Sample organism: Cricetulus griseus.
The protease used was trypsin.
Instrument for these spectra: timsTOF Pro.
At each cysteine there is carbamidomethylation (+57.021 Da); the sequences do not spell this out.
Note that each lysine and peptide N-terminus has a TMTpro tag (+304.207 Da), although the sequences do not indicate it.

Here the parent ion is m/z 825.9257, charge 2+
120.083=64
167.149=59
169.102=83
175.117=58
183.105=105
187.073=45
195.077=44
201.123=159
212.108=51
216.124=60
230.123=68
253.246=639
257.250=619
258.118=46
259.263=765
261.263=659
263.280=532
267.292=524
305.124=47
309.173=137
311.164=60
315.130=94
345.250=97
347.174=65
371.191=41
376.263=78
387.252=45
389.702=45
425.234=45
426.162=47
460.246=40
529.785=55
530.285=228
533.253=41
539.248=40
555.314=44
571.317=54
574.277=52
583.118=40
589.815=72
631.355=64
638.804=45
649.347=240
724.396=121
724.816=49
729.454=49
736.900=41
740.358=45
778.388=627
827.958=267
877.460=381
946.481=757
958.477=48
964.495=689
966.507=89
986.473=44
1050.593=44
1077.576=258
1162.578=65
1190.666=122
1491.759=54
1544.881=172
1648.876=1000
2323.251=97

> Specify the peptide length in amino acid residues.
Length: 12 residues.

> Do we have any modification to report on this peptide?
Modifications to report: none.

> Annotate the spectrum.
187.073 y2-NH3 | 315.130 y3-H2O | 371.191 int LQE | 574.277 y5 | 649.347 b3 | 778.388 b4 | 877.460 b5 | 946.481 b6-H2O | 964.495 b6 | 1077.576 b7 | 1190.666 b8

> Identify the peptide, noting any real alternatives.
DTQEVSLLQEAN [firm, 99%]

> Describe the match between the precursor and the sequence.
Taking 825.9289 as the calculated m/z, the error equals -3.9 ppm.